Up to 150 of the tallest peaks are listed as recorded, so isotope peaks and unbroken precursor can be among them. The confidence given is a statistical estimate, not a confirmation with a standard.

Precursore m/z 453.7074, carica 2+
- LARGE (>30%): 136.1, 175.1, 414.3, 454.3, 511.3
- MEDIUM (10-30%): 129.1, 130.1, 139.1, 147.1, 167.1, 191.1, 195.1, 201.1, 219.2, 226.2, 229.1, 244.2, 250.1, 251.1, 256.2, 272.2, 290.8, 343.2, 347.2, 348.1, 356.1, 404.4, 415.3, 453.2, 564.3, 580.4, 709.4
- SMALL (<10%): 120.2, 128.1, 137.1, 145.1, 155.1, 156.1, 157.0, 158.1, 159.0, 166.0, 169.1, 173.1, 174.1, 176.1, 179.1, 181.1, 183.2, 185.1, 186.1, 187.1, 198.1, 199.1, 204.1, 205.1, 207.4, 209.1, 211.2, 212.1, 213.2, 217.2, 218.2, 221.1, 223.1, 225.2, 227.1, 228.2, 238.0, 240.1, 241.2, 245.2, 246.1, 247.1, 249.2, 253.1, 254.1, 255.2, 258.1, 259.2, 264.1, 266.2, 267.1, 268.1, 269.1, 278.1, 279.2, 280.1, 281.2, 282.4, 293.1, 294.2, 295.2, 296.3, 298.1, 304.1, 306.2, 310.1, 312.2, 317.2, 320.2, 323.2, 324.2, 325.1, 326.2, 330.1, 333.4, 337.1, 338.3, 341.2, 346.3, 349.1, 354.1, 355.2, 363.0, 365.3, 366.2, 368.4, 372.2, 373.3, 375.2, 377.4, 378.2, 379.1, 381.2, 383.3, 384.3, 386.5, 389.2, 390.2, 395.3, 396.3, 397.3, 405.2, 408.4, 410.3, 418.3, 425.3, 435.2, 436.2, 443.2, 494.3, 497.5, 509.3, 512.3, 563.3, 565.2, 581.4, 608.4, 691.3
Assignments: 175.1 -> y_1, 246.1 -> y_2, 317.2 -> y_3, 414.3 -> y_4, 511.3 -> y_5, 256.2 -> y_5^2, 229.1 -> b_2, 580.4 -> y_6-H3PO4, 709.4 -> y_7-H3PO4, 211.2 -> b_2-H2O, 298.1 -> b_3-H3PO4, 563.3 -> b_6-H3PO4, 201.1 -> a_2, 415.3 -> y_4 13C, 512.3 -> y_5 13C, 581.4 -> y_6-H3PO4 13C
Suggested sequence: VES[Phospho]PPAAR
Assignment confidence: very strong
PTMs: phosphorylation on S3
Chemical formula: C35H60N11O15P
Mass error: -0.6 ppm
Bond coverage: 6 of 7
Precursor neutral mass: 905.400 Da

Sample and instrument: Sampled organism(s): Mus musculus. Recorded on Orbitrap Fusion Lumos. Low-resolution MS/MS; allow 0.5 m/z on fragment masses.